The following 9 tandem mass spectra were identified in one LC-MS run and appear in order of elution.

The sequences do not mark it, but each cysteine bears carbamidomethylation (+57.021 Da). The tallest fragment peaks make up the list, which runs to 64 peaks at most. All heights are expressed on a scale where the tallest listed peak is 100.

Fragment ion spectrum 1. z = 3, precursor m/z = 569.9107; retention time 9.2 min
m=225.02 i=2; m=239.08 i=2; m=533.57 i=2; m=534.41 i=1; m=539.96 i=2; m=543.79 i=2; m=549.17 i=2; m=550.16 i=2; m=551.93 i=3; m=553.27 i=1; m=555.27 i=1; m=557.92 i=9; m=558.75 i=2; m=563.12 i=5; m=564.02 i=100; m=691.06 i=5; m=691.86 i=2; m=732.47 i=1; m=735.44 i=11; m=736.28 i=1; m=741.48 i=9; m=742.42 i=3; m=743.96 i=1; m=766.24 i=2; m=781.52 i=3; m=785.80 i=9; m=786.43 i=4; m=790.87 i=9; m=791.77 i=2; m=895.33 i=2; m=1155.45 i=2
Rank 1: HTGEQPYECNKCGK (prob. 0.85)
Chemical formula: C69H106N22O25S2
Labelled peaks:
239.08,b(2)
551.93,b(9)++
564.02,precursor-H2O+++
735.44,y(12)++
766.24,y(6)
781.52,b(13)++
785.80,y(13)++
895.33,y(7)
1155.45,y(9)

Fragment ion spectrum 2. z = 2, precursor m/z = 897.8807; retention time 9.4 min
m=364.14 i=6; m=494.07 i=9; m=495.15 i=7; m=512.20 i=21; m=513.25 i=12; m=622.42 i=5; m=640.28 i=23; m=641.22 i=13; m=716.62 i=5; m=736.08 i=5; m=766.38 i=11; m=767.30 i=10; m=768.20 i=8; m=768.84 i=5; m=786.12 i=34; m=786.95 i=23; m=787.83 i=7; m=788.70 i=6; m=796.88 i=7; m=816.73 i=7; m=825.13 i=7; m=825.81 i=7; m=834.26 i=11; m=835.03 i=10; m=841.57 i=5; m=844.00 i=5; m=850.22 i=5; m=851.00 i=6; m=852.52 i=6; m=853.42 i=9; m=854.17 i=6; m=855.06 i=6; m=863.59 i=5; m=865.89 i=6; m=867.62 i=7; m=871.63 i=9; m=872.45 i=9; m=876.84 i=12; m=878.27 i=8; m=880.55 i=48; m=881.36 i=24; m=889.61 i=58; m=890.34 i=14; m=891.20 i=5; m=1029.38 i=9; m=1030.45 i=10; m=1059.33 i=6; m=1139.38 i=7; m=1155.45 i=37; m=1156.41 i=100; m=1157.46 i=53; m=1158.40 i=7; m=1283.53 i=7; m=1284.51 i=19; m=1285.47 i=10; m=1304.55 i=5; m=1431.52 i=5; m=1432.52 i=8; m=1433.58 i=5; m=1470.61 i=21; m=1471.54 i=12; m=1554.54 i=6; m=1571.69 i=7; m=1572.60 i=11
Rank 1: SHTGEKPYECNQCGK (prob. 0.99)
Chemical formula: C72H111N23O27S2
Labelled peaks:
364.14,y(3)
494.07,b(5)-H2O
512.20,b(5)
622.42,b(6)-H2O
640.28,b(6)
766.38,y(6)
786.12,y(13)++
872.45,a(8)
878.27,y(7)-NH3
1029.38,b(9)
1155.45,y(9)
1283.53,y(10)
1431.52,b(12)

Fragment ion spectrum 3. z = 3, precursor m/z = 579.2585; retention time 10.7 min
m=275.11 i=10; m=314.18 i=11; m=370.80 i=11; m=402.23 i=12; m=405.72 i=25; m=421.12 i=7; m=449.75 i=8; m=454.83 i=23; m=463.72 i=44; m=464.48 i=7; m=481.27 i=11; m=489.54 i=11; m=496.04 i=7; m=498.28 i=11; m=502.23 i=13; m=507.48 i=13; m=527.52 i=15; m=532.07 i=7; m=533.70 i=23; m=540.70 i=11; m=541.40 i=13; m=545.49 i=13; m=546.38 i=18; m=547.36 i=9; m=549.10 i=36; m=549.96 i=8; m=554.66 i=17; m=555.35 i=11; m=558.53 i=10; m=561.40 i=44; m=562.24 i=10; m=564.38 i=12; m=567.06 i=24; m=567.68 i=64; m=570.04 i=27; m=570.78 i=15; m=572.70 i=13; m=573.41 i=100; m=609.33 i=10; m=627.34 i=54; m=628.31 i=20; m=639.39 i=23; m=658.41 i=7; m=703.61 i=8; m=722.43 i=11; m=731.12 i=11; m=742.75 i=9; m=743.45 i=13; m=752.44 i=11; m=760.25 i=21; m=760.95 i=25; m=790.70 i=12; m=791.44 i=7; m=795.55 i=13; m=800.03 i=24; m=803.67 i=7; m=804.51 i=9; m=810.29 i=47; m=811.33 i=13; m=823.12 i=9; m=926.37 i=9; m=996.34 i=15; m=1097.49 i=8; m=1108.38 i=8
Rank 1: HHNIHTGEKPYECN (prob. 0.99)
Chemical formula: C73H106N24O24S
Labelled peaks:
275.11,b(2)
370.80,b(6)++
405.72,y(6)++
454.83,b(8)-H2O++
463.72,b(8)++
502.23,b(4)
533.70,y(13)+++
549.10,y(9)++
567.68,b(10)-H2O++ or b(10)-NH3++
573.41,precursor-H2O+++
639.39,b(5)
800.03,y(13)++
810.29,y(6)
811.33,y(6) isotope
926.37,b(8)
996.34,y(8)
1097.49,y(9)

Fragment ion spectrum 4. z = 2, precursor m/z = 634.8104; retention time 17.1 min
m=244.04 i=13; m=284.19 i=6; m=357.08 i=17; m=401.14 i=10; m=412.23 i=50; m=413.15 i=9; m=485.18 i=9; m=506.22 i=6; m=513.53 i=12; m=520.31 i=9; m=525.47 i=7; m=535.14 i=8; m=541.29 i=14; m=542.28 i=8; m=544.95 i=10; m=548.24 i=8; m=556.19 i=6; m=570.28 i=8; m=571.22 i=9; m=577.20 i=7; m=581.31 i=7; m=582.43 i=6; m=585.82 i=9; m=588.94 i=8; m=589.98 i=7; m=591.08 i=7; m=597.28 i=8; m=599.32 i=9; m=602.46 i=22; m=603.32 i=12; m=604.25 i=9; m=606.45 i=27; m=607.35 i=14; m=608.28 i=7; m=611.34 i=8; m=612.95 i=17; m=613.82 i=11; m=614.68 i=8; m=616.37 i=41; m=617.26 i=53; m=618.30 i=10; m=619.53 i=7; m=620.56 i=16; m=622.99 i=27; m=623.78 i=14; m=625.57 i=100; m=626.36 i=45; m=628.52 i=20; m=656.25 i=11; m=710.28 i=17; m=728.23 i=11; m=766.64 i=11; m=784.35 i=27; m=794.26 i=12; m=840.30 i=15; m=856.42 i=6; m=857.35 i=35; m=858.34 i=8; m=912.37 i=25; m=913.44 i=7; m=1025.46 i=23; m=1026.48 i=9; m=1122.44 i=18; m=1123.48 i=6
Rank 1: NELQQDEPPAK (prob. 0.99)
Chemical formula: C53H85N15O21
Labelled peaks:
244.04,b(2)
357.08,b(3)
412.23,y(4)
413.15,y(4) isotope
485.18,b(4)
541.29,y(5)
625.57,precursor-H2O++
656.25,y(6)
710.28,b(6)-H2O
728.23,b(6)
784.35,y(7)
840.30,b(7)-NH3
857.35,b(7)
858.34,b(7) isotope
912.37,y(8)
913.44,y(8) isotope
1025.46,y(9)
1026.48,y(9) isotope
1122.44,b(10)
1123.48,b(10) isotope

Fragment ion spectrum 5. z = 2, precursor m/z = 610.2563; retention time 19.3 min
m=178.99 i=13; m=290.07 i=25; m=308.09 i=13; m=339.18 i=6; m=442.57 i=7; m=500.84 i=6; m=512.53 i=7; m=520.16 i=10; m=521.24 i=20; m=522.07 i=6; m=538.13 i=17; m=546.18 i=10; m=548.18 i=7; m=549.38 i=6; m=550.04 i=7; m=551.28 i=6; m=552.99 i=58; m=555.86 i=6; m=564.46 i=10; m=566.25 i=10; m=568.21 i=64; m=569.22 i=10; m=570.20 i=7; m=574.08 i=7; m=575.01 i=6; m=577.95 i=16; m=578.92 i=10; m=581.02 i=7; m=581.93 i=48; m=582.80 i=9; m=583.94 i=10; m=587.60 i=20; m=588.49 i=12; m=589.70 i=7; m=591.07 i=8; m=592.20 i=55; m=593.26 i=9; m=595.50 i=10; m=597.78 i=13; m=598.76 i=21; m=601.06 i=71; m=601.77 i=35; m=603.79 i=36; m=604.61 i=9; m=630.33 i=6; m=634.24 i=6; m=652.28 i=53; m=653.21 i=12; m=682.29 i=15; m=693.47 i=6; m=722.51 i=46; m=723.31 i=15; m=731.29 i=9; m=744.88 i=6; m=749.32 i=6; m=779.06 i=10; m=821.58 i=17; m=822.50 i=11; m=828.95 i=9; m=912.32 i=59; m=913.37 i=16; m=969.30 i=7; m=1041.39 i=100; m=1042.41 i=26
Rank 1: IHTGENPYEC (prob. 0.99)
Chemical formula: C51H74N14O19S
Labelled peaks:
178.99,y(1)
290.07,y(2)-H2O
308.09,y(2)
520.16,b(5)-H2O
521.24,b(9)++ or b(5)-NH3
538.13,b(5)
568.21,y(4)
569.22,y(4) isotope
601.06,precursor-H2O++
634.24,b(6)-H2O
652.28,b(6)
653.21,b(6) isotope
682.29,y(5)
731.29,b(7)-H2O
749.32,b(7)
912.32,b(8)
913.37,b(8) isotope
969.30,y(8)
1041.39,b(9)
1042.41,b(9) isotope

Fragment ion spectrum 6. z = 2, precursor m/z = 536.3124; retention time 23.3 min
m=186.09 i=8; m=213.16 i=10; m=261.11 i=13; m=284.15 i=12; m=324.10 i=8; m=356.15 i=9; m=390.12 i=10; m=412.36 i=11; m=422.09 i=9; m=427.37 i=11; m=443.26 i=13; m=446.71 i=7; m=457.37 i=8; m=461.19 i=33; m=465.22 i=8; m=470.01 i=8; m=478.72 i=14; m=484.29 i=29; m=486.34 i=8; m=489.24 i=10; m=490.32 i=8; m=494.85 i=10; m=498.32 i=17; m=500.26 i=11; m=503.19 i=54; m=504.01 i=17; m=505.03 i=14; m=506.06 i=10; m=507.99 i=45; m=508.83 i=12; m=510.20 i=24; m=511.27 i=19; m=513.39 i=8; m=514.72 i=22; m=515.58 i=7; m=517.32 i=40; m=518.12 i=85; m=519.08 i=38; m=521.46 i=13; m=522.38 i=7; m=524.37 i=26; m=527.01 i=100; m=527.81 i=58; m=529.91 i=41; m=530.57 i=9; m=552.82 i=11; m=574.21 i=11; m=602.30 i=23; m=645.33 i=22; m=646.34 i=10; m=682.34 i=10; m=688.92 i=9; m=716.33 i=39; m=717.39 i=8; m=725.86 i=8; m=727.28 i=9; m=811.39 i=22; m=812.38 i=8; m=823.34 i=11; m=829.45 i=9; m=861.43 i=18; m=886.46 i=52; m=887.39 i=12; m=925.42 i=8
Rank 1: GKGLAAALENK (prob. 0.99)
Chemical formula: C46H82N14O15
Labelled peaks:
186.09,b(2)
261.11,y(2)
356.15,b(4)
390.12,y(3)
427.37,b(5)
486.34,y(4)-NH3
498.32,b(6)
503.19,y(4)
504.01,y(4) isotope
507.99,y(10)++
527.01,precursor-H2O++
574.21,y(5)
645.33,y(6)
646.34,y(6) isotope
682.34,b(8)
716.33,y(7)
717.39,y(7) isotope
811.39,b(9)
829.45,y(8)
886.46,y(9)
887.39,y(9) isotope
925.42,b(10)

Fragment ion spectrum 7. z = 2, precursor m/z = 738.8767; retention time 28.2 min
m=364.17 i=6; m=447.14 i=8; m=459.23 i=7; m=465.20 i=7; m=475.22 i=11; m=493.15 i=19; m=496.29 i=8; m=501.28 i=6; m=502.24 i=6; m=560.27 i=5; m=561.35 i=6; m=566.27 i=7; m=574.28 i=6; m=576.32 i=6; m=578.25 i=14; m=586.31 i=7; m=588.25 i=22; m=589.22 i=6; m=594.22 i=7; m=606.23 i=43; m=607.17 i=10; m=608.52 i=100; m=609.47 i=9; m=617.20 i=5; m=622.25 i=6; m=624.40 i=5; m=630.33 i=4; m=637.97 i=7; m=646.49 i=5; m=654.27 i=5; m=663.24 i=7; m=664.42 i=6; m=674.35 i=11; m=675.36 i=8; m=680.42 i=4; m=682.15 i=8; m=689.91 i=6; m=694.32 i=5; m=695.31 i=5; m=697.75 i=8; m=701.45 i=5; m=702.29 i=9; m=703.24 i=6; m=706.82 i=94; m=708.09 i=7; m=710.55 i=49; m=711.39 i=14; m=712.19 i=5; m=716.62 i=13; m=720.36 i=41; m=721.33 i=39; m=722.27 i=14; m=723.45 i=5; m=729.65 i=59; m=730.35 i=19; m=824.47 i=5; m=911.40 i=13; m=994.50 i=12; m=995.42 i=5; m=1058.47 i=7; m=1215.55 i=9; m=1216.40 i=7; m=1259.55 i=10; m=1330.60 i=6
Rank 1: TGFLM(ox)SSYKVEAK (prob. 0.99)
Chemical formula: C66H105N15O21S
Labelled peaks:
566.27,b(5)
574.28,y(5)
586.31,y(10)++
720.36,y(6)-NH3
729.65,precursor-H2O++
824.47,y(7)
911.40,y(8)
1058.47,y(9)
1259.55,b(11)
1330.60,b(12)

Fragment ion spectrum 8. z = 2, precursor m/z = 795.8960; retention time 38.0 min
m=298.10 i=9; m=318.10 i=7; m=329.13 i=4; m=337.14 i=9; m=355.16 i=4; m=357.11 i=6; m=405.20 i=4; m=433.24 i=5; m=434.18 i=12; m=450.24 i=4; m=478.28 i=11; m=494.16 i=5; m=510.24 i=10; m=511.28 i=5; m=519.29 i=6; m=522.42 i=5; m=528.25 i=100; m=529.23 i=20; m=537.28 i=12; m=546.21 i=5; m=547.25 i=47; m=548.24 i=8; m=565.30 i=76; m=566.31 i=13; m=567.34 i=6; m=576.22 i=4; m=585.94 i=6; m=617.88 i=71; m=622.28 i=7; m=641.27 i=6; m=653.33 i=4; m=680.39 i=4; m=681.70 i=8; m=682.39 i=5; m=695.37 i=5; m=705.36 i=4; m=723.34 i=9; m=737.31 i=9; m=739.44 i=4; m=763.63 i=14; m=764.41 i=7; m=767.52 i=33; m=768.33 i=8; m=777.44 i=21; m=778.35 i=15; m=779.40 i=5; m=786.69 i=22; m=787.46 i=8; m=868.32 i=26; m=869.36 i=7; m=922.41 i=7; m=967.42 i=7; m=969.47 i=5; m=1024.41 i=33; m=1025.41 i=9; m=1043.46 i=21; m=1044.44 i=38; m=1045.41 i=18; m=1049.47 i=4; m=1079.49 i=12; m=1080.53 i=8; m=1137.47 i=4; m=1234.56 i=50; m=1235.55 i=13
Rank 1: LDGAPIGVMDQSLM(ox)K (prob. 0.99)
Chemical formula: C67H115N17O23S2
Labelled peaks:
329.13,a(4)
357.11,b(4)
494.16,y(4)
617.88,y(11)++
622.28,y(5)
653.33,y(12)++
695.37,a(8)
705.36,b(8)-H2O
723.34,b(8)
737.31,y(6)
739.44,y(14)++
786.69,precursor-H2O++
868.32,y(7)
869.36,y(7) isotope
967.42,y(8)
969.47,b(10)
1024.41,y(9)
1025.41,y(9) isotope
1079.49,b(11)-H2O
1137.47,y(10)
1234.56,y(11)
1235.55,y(11) isotope

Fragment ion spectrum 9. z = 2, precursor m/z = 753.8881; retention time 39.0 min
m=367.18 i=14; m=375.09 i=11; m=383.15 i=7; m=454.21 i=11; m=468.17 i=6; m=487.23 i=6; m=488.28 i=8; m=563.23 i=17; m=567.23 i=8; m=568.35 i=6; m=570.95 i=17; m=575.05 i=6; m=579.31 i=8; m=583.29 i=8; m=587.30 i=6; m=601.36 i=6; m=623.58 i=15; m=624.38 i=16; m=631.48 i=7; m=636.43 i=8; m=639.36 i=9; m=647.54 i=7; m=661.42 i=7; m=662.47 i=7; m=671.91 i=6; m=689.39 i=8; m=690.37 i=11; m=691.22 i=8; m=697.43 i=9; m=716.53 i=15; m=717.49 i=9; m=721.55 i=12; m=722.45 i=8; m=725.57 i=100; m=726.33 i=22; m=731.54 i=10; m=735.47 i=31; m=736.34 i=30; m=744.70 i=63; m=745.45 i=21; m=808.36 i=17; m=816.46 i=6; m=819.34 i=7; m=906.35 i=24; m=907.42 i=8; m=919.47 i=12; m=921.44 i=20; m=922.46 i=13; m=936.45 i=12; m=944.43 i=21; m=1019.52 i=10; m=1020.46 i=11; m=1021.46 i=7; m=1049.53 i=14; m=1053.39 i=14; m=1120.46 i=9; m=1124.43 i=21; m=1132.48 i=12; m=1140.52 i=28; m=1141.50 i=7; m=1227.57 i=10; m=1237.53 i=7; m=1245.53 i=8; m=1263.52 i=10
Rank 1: AVVIAGGTM(ox)QPVSNF (prob. 0.99)
Chemical formula: C66H107N17O21S
Labelled peaks:
367.18,y(3)
383.15,b(4)
454.21,b(5)
563.23,y(5)
744.70,precursor-H2O++
816.46,b(9)
944.43,b(10)
1053.39,y(10)
1124.43,y(11)
1140.52,b(12)
1141.50,b(12) isotope
1227.57,b(13)
1237.53,y(12)

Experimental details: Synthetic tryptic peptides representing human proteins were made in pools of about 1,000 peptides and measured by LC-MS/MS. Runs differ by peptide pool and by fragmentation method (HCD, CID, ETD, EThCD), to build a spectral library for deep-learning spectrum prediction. Synthetic tryptic peptide pools, 1 h LC gradient, Orbitrap Fusion Lumos, DDA with HCD, ion trap CID, ETD fragmentation methods. Sample conditions: run type: standard; material: synthetic tryptic peptide pool. Dissociation method: CID. Fragment tolerance: 0.5 m/z. The peptides are synthetic standards.